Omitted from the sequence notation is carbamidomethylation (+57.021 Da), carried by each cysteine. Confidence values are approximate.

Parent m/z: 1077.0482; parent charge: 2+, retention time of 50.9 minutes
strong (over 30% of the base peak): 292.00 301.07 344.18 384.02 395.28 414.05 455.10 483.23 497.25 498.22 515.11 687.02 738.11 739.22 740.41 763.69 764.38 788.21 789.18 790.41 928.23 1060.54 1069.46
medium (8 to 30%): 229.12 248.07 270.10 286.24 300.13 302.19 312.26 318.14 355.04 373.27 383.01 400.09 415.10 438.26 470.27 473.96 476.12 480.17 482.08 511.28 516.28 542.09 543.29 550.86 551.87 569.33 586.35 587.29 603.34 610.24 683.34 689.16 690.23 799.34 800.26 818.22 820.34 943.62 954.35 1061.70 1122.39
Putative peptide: DANLTIPGHLHFVPMDFTK
Conf.: 90%
Modifications: none
Share of listed intensity explained: 29%
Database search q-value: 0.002
Precursor neutral mass: 2152.082 Da
Peak annotations: 248.07 -> y2, 395.28 -> y3, 738.11 -> y6, 763.69 -> y13²⁺, 301.07 -> b3, 414.05 -> b4, 515.11 -> b5, 497.25 -> b5-H2O, 610.24 -> b6-H2O, 764.38 -> b8-H2O, 820.34 -> y7-NH3 or y14²⁺, 498.22 -> b5-H2O iso1

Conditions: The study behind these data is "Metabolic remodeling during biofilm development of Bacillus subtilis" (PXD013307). Sample species: Bacillus subtilis subsp. subtilis NCIB 3610 = ATCC 6051 = DSM 10. Recorded for this sample: strain: NCIB 3610; material: pellicle biofilm cells; time: 28 h. The proteins had been digested by trypsin. Fragmentation mode: HCD. Expect fragment mass errors of up to 0.5 m/z.